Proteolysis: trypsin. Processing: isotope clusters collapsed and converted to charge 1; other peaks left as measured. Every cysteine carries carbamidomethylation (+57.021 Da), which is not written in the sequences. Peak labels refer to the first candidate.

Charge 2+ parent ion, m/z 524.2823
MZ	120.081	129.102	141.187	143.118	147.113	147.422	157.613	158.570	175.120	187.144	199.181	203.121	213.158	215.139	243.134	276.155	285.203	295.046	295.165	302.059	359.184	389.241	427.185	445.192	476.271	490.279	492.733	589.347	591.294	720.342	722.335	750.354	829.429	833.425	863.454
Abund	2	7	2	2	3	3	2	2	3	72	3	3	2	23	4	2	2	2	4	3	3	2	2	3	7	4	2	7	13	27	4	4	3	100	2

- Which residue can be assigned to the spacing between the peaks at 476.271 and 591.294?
  The difference is 115.023, which corresponds to aspartate (D), residue mass 115.027.

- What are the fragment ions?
  147.113 -> y1 | 276.155 -> y2 | 389.241 -> y3 | 476.271 -> y4 | 591.294 -> y5 | 720.342 -> y6 | 833.425 -> y7 | 215.139 -> b2 | 129.102 -> y1-H2O | 187.144 -> a2 | 243.134 -> internal LE | 445.192 -> internal LEDS

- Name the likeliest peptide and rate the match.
  #1 TLLEDSLEK | 0.99